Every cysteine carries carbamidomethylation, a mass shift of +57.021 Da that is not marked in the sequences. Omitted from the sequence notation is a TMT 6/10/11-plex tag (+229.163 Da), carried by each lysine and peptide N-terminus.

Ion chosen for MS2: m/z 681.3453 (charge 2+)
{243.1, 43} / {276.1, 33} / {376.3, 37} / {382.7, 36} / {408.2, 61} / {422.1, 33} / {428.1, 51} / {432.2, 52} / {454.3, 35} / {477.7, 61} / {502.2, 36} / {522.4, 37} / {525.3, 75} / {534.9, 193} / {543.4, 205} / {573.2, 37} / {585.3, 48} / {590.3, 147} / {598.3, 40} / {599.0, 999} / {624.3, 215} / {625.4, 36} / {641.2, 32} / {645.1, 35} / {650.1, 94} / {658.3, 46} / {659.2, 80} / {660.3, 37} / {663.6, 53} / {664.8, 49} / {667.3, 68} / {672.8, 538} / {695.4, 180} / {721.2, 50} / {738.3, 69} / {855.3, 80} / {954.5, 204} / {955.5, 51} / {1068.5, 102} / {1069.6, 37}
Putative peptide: SHAVACVNQF
Confidence: near certain, 99%
Molecular formula: C56[13C]4H93N16[15N]O17S
Precursor error: -0.0 ppm
Matched intensity: 74%
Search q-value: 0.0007
Protein match: Transportin-1 (TNPO1, Q92973)
Position in protein: 200-209
Taxon: Homo sapiens
Measured neutral mass: 1360.676 Da
Residues whose order the peaks leave open: S1-H2
Marked peaks: 276.1 y2-H2O, 408.2 y3, 454.3 b2, 525.3 b3, 534.9 b8^2+, 590.3 b9-NH3^2+ or b9-H2O^2+, 599.0 b9^2+, 624.3 b4, 625.4 b4 13C, 667.3 y5, 672.8 precursor-H2O^2+, 695.4 b5, 721.2 y6-NH3, 738.3 y6, 855.3 b6, 954.5 b7, 955.5 b7 13C, 1068.5 b8, 1069.6 b8 13C

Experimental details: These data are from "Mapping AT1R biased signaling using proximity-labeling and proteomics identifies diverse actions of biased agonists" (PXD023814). The sample was obtained from Homo sapiens. The digestion used trypsin. Fragmented using CID. The fragment scans are low resolution (about ±0.5 m/z).